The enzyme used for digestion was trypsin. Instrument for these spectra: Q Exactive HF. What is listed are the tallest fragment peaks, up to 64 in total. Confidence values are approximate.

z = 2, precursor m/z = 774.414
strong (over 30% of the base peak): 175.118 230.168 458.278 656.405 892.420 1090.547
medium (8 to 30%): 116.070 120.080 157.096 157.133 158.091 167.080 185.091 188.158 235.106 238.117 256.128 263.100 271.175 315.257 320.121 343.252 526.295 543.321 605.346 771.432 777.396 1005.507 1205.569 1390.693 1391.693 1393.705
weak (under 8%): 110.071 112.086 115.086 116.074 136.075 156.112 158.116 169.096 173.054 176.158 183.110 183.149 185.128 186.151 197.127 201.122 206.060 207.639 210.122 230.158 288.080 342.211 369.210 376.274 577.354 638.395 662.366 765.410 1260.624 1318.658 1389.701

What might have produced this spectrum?
(tmt)-LN(deam)FGDDIPSALR
Probability correct: 99%

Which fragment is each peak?
112.086 imm(R-NH3)
120.080 imm(F)
157.096 internal PS-CO
157.133 internal AL-CO
158.091 y1-NH3
167.080 internal PS-H2O
173.054 internal GD
175.118 y1
185.091 internal PS
185.128 internal AL
230.168 intact tag
235.106 internal N(deam)F-CO
238.117 internal PSA-H2O
256.128 internal PSA
263.100 internal N(deam)F
271.175 y2-NH3
288.080 internal GDD
315.257 a1
320.121 internal N(deam)FG
342.211 y3-NH3
343.252 b1
369.210 internal IPSA
458.278 b2
526.295 y5-NH3
543.321 y5
577.354 a3
605.346 b3
638.395 y6-H2O
656.405 y6
662.366 b4
765.410 precursor-H2O++
771.432 y7
777.396 b5
892.420 b6
1005.507 b7
1090.547 y10
1205.569 y11
1260.624 b10

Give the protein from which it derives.
E3 ubiquitin-protein ligase CHIP (Stub1, Q9WUD1, Mus musculus), residues 130 to 141 (other genes whose proteins hold it: 1).

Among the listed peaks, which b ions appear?
b1, b2, b3, b4, b5, b6, b7 and b10.

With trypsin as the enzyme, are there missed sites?
Zero.

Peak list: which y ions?
y1, y5, y6, y7, y10 and y11.